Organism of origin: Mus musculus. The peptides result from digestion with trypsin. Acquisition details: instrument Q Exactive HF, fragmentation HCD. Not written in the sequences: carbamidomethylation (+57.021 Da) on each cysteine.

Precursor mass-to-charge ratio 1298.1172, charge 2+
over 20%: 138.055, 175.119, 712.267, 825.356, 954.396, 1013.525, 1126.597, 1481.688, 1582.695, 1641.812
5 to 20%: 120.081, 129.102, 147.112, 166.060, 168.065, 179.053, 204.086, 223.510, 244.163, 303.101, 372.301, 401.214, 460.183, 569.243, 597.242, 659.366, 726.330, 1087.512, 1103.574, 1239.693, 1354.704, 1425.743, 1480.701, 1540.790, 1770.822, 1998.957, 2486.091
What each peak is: y1 +R = 175.119, y5 = 659.366, y8 +PEQ = 1013.525, y9 +L = 1126.597, y10 +L = 1239.693, y11 +D = 1354.704, y12 +A = 1425.743, y13 +D = 1540.790, y14 +T = 1641.812, y17 +DLE = 1998.957, b4 = 460.183, b5 +H = 597.242, b6 +D = 712.267, b7 +L = 825.356, b8 +E = 954.396, b14 = 1582.695, a5 = 569.243, internal PEQEEI = 726.330
Peptide: MAEQHDLETDADLLPEQEEIIR
Confidence: confident
Competing matches: -
PTMs: none; Formula: C109H175N29O42S; Calculated mass: 2594.2170 Da; Error: +1.1 ppm; Explained intensity: 65%; Cleavages seen: 13 of 21; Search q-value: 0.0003; Organism: Mus musculus; Residues whose order the peaks leave open: M1-Q4, P15-Q17, E18-I21